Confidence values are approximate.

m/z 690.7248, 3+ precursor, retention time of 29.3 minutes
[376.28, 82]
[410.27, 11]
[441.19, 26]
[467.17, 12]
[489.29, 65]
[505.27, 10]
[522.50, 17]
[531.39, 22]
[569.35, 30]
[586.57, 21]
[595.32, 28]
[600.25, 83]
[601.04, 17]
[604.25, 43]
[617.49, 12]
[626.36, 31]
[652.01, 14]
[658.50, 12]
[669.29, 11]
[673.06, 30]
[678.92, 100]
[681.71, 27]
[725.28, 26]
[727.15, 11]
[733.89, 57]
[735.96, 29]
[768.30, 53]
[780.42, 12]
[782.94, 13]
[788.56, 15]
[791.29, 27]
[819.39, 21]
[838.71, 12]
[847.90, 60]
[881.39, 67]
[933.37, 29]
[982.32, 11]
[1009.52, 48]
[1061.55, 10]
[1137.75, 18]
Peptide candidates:
  [TMT6plex]-QELPALQQNQSDLK[TMT6plex]: 0.99
Formula: C84[13C]8H154N22[15N]2O29
Calculated monoisotopic mass: 2069.1523 Da
Mass error: +0.1 ppm
Matched intensity: 71%
Backbone bonds with an ion: 9 of 13
Protein: Actin cross-linking family 7 (Macf1, B1ARU4)
Protein positions: 3607-3620
Species: Mus musculus
Observed mass: 2069.153 Da
What each peak is:
376.28 y1
489.29 y2
604.25 y3
819.39 y5
410.27 y5^2+
933.37 y6
467.17 y6^2+
1061.55 y7
531.39 y7^2+
595.32 y8^2+
652.01 y9^2+
735.96 y11^2+
600.25 b3
768.30 b5
881.39 b6
1009.52 b7
505.27 b7^2+
1137.75 b8
569.35 b8^2+
626.36 b9^2+
733.89 b11^2+
791.29 b12^2+
847.90 b13^2+
617.49 b9-18^2+
669.29 a4

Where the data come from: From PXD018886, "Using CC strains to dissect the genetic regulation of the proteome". The analysed material came from Mus musculus. Sample details: material: liver; strain: Collaborative Cross inbred strains (mixed); mixed: 10 Collaborative Cross mice of both sexes plus pooled reference channel. Proteolysis was carried out with trypsin. Instrument: Orbitrap Fusion Lumos; fragmentation: CID. The fragment scans are low resolution (about ±0.5 m/z).